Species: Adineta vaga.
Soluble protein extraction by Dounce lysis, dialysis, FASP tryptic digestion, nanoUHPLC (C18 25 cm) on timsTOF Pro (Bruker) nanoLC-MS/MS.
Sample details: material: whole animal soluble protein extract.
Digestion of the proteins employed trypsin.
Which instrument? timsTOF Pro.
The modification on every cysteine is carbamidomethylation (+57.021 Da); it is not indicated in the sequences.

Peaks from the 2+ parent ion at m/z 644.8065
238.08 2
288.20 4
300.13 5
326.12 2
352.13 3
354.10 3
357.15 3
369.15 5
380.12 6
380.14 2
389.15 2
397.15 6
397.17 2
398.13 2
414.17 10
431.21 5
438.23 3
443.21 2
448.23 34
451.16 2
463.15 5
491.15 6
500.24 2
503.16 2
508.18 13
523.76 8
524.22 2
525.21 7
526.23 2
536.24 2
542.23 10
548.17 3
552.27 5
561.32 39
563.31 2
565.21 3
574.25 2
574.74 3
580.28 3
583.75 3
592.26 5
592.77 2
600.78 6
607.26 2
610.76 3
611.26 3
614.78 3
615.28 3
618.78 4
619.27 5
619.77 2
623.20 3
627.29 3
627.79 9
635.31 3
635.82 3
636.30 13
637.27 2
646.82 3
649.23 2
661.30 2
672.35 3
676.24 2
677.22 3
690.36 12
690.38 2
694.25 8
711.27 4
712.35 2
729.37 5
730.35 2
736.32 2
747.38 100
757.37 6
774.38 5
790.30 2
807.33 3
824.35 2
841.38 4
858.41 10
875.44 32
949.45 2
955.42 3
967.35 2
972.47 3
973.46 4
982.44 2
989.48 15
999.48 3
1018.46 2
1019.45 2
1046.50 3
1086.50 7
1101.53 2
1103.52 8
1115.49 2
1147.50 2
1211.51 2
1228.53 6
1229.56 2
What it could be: {"ANNNQGEICIR": "almost certain"}
Chemical formula: C50H85N19O19S | Precursor error: -0.4 ppm | Matched intensity: 61% | Cleavages seen: 8 of 10 | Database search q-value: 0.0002 | Order not shown by the fragments: A1-N2, I10-R11
Ions assigned: y2 (288.20) | b3 (300.13) | NNQ internal (357.15) | b4-NH3 (397.15) | b4 (414.17) | y3-NH3 (431.21) | y7++ (438.23) | y3 (448.23) | b5-H2O (524.22) | b5-NH3 (525.21) | b5 (542.23) | y9++ (552.27) | y4 (561.32) | y10-NH3++ (600.78) | precursor-NH3++ (636.30) | y5-H2O (672.35) | y5 (690.36) | b7-NH3 (711.27) | y6-H2O (729.37) | y6-NH3 (730.35) | y6 (747.38) | b8-NH3 (824.35) | b8 (841.38) | y7-NH3 (858.41) | y7 (875.44) | y8-NH3 (972.47) | y8 (989.48) | y9-NH3 (1086.50) | y9 (1103.52)